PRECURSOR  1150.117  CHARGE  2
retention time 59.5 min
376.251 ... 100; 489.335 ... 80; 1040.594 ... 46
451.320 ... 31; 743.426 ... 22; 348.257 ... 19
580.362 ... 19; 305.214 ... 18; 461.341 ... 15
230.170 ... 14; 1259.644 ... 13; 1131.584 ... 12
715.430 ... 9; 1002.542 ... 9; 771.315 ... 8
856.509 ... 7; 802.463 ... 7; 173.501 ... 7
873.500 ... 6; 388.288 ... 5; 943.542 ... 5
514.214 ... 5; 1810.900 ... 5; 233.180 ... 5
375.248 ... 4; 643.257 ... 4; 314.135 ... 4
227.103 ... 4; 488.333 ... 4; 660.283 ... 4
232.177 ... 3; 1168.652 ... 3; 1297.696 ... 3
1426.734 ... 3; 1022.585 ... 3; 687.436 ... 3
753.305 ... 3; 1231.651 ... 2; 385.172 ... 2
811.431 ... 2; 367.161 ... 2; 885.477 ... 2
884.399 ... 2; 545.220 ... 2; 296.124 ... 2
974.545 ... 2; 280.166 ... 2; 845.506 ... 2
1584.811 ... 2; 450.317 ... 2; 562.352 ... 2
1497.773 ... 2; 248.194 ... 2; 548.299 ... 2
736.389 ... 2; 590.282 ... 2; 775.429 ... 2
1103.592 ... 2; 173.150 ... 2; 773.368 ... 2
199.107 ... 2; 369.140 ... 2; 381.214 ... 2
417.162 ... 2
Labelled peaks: {"199.107": "int PE-CO", "227.103": "int PE", "296.124": "int PES-H2O", "305.214": "cleaved tag", "314.135": "int PES", "348.257": "a1", "376.251": "b1", "385.172": "int PESA", "417.162": "int ESAE", "451.320": "y1", "461.341": "a2", "489.335": "b2", "514.214": "int PESAE", "562.352": "y2-H2O", "580.362": "y2", "590.282": "int PSLYE", "643.257": "int PESAEE", "687.436": "a4", "715.430": "b4", "743.426": "y3", "802.463": "b5", "845.506": "a6", "856.509": "y4", "873.500": "b6", "943.542": "y5", "974.545": "a7", "1002.542": "b7", "1022.585": "y6-H2O", "1040.594": "y6", "1103.592": "a8", "1131.584": "b8", "1168.652": "y7", "1231.651": "a9", "1259.644": "b9", "1297.696": "y8", "1426.734": "y9", "1497.773": "y10", "1584.811": "y11", "1810.900": "y13"}
Ranking:
* [TMTpro]-ALPESAEEQPSLYEK[TMTpro]	confident
Monoisotopic mass: 2298.2240 Da
Cleavages seen: 13 of 14
Source protein: Novel acetylcholine receptor chaperone (Tmem35a, Q6JAM9)
Species: Rattus norvegicus
Measured neutral mass: 2298.219 Da

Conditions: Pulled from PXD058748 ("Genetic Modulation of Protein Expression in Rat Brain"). The biological material was derived from Rattus norvegicus. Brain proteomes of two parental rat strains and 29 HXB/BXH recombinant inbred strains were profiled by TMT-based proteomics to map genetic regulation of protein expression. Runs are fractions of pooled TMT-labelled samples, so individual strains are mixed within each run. The sample: material: whole brain. Protease: trypsin. The spectra come from Orbitrap Fusion, and fragmentation was by HCD.